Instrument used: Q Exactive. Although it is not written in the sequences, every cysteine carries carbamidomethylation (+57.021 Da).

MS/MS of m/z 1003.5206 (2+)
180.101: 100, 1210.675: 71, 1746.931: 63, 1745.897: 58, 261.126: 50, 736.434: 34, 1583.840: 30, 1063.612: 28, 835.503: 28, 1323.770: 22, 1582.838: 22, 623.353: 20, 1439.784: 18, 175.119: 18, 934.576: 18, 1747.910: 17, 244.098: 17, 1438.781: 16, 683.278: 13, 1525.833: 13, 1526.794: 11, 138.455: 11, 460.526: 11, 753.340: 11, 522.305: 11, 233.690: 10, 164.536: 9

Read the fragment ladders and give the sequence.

A neutral mass of 2005.027 Da follows from the precursor at m/z 1003.5206 with charge 2+.

The y ions, taken from the C-terminus, build up from water plus a proton (19.018):
y1 175.119: +156.101 = R
y(n) 522.305: +347.186 = a stretch of undetermined residues
y(n) 623.353: +101.048 = T
y(n) 736.434: +113.081 = L/I
y(n) 835.503: +99.069 = V
y(n) 934.576: +99.073 = V
y(n) 1063.612: +129.036 = E
y(n) 1210.675: +147.063 = F
y(n) 1323.770: +113.095 = L/I
y(n) 1438.781: +115.011 = D
y(n) 1525.833: +87.052 = S
y(n) 1582.838: +57.005 = G
y(n) 1745.897: +163.059 = Y
Whole peptide (MH+) minus the last y ion: 260.14 = a gap that could be F + L/I, or L/I + M(+15.99)

b series, read from the N-terminus, starting from a proton (1.007):
b2 261.126: +260.119 = a gap that could be L/I + M(+15.99), or P + Y
b(n) 683.278: +422.152 = a stretch of undetermined residues

The steps fix <gap 260.119>YGSDLFEVVLT<gap 347.186>R, where a mass stands for residues that they leave open. L stands for leucine or isoleucine, which have the same mass.

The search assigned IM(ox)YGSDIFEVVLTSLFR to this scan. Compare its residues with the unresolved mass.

- IM(ox): calculated 260.119, observed 260.119
- SLF: calculated 347.185, observed 347.186
Whole peptide: calculated 2005.023 Da, measured 2005.027.

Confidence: near certain
Interpreted peaks:
y10 1210.675
y15 1745.897
b2 261.126
y6 736.434
y14 isotope 1583.840
y9 1063.612
y7 835.503
y11 1323.770
y14 1582.838
y5 623.353
y12 isotope 1439.784
y1 175.119
y8 934.576
y12 1438.781
b6 683.278
y13 1525.833
y4 522.305